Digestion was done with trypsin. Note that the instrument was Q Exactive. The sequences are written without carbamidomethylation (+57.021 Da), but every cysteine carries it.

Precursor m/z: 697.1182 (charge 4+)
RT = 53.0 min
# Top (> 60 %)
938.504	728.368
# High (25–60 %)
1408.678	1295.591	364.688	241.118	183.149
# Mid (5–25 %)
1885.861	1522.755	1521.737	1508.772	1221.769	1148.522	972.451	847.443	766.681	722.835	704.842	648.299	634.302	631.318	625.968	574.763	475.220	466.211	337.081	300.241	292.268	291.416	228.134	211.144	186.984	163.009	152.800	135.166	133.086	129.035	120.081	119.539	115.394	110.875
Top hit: [Delta:H(2)C(2)]-VDFSLSSDRDFILLNVPIPQEQAR
Posterior probability: 30%
Interpreted peaks: y(5) at 631.318; y(6) at 728.368; y(6)^2+ at 364.688; y(8) at 938.504; b(2) at 241.118; b(4) at 475.220; b(10) at 1148.522; b(10)^2+ at 574.763; b(11) at 1295.591; b(11)^2+ at 648.299; b(12) at 1408.678; b(12)^2+ at 704.842; int(PI-CO) at 183.149; int(PI) at 211.144; int(LN) at 228.134; imm(F) at 120.081